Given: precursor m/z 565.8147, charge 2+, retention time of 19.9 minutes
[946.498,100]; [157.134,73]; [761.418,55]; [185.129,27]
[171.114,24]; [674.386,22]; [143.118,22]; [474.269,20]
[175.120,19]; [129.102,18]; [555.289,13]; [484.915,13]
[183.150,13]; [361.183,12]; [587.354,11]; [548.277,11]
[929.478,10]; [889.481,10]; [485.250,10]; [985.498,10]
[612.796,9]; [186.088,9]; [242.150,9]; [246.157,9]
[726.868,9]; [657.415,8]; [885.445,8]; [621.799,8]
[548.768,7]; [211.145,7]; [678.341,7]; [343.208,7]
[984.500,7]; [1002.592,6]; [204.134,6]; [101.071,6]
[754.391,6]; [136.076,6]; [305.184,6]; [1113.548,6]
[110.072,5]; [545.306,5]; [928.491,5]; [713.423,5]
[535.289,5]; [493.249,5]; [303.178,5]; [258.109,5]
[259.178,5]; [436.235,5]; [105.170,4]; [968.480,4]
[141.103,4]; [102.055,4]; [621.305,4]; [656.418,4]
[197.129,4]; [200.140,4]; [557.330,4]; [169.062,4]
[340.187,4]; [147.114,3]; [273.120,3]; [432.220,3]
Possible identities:
1. AIGQSSIIADR [0.99]
PTMs: none | Theoretical neutral mass: 1129.6091 Da | Mass error: +5.0 ppm | Backbone bonds with an ion: 8 of 10 | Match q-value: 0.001 | Precursor neutral mass: 1129.615 Da
Fragment assignments:
[946.498,100] <y9>; [157.134,73] <a2>; [761.418,55] <y7>; [185.129,27] <b2>
[171.114,24] <internal-IG>; [674.386,22] <y6>; [143.118,22] <internal-IG-CO>; [474.269,20] <y4>
[175.120,19] <y1>; [129.102,18] <n/a>; [555.289,13] <n/a>; [484.915,13] <n/a>
[183.150,13] <n/a>; [361.183,12] <y3>; [587.354,11] <y5>; [548.277,11] <n/a>
[929.478,10] <y9-NH3>; [889.481,10] <y8>; [485.250,10] <n/a>; [985.498,10] <n/a>
[612.796,9] <n/a>; [186.088,9] <internal-GQ>; [242.150,9] <b3>; [246.157,9] <n/a>
[726.868,9] <n/a>; [657.415,8] <n/a>; [885.445,8] <n/a>; [621.799,8] <n/a>
[548.768,7] <n/a>; [211.145,7] <n/a>; [678.341,7] <n/a>; [343.208,7] <n/a>
[984.500,7] <n/a>; [1002.592,6] <n/a>; [204.134,6] <n/a>; [101.071,6] <imm(Q)>
[754.391,6] <n/a>; [136.076,6] <n/a>; [305.184,6] <n/a>; [1113.548,6] <n/a>
[110.072,5] <n/a>; [545.306,5] <n/a>; [928.491,5] <y9-H2O>; [713.423,5] <n/a>
[535.289,5] <n/a>; [493.249,5] <n/a>; [303.178,5] <n/a>; [258.109,5] <n/a>
[259.178,5] <n/a>; [436.235,5] <y8-H2O^2+>; [105.170,4] <n/a>; [968.480,4] <n/a>
[141.103,4] <n/a>; [102.055,4] <n/a>; [621.305,4] <n/a>; [656.418,4] <n/a>
[197.129,4] <n/a>; [200.140,4] <n/a>; [557.330,4] <n/a>; [169.062,4] <n/a>
[340.187,4] <n/a>; [147.114,3] <n/a>; [273.120,3] <y2-NH3>; [432.220,3] <n/a>

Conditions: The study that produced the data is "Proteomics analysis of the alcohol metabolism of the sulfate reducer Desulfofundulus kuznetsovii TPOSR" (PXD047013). The sample material stems from Desulfofundulus sp. TPOSR. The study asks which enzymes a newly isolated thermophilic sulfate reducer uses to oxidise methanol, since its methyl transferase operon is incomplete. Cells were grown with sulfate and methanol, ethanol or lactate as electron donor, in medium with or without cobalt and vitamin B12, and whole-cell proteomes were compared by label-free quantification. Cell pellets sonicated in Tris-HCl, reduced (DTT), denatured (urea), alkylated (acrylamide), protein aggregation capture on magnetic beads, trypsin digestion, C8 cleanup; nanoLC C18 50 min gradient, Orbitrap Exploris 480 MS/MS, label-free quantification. The sample: strain: TPOSR (DSM 110707); genome: GCF_011393055.1; material: cells; treatment: lactate (20 mM) as electron donor; time: mid-exponential phase. The protease here was trypsin. Fragmentation was carried out by HCD, with Orbitrap Exploris 480 as the instrument.